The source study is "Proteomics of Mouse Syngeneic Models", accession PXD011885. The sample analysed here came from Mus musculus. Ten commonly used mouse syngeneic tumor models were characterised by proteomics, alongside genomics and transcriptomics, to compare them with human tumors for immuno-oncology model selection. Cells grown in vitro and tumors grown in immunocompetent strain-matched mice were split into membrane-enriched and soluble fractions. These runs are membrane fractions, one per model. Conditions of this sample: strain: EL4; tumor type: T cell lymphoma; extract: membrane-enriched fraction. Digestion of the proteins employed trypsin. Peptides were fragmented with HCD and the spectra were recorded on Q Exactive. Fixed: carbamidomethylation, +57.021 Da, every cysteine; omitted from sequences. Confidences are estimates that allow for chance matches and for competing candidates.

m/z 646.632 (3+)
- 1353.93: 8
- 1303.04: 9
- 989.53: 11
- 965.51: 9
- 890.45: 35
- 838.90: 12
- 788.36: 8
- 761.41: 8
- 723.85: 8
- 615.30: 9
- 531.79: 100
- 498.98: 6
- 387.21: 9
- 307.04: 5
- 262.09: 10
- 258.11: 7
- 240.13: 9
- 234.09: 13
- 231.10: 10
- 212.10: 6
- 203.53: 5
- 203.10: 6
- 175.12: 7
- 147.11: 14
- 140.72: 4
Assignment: CTTEAEQEVEEEKVEK
Certainty: fairly high, 90%
Modifications: only the fixed ones | Calculated monoisotopic mass: 1936.8572 Da | Share of listed intensity explained: 39% | Bond coverage: 7 of 15 | From protein: RELT-like protein 1 (Rell1, Q8K2J7)
What each peak is: y1 = 147.11, a2 = 234.09, b2 = 262.09, y10-NH3++ = 615.30, y12++ = 723.85, y6 = 761.41, y13++ = 788.36, y14++ = 838.90, y7 = 890.45, y8 = 989.53